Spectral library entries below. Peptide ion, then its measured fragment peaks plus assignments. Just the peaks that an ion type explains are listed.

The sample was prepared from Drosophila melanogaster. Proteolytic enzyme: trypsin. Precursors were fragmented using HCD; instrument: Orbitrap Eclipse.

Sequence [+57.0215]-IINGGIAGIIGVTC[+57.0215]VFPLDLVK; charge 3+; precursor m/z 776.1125
171.1125	101	b1
183.1121	104	internal VT-H2O
183.1489	215	internal PL-CO
201.1231	171	internal VT
211.1440	144	internal PL
228.1337	158	internal IN
256.2018	506	a2
260.1065	96	internal C[+57.0215]V
262.0863	124	internal TC[+57.0215]
284.1959	184	b2
326.1704	199	internal PLD
359.2634	95	y3
398.2407	101	b3
439.2547	202	internal PLDL
473.2403	131	internal FPLD
474.2903	108	y4
512.2818	198	b5
597.3694	178	a6
625.3660	369	b6
679.3806	112	b7-NH3
684.4276	999	y6
696.4032	405	b7
736.4003	130	b8-NH3
753.4241	695	b8
831.4938	796	y7
838.5151	117	a9
866.5068	326	b9
930.5640	323	y8
1036.6044	111	b11
1090.5931	402	y9
1191.6410	625	y10
1347.7274	434	y12
1460.8217	98	y13
How sure: 85%

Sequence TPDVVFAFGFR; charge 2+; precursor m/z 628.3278
120.0807	456	immonium F
171.1129	267	a2
175.1190	728	y1
199.1078	167	b2
312.1556	333	internal PDV
314.1349	456	b3
385.2083	257	a4
411.2240	108	internal PDVV
413.2029	254	b4
526.2769	150	y4
597.3135	354	y5
744.3812	999	y6
843.4487	955	y7
942.5165	309	y8
1057.5437	495	y9
How sure: 99%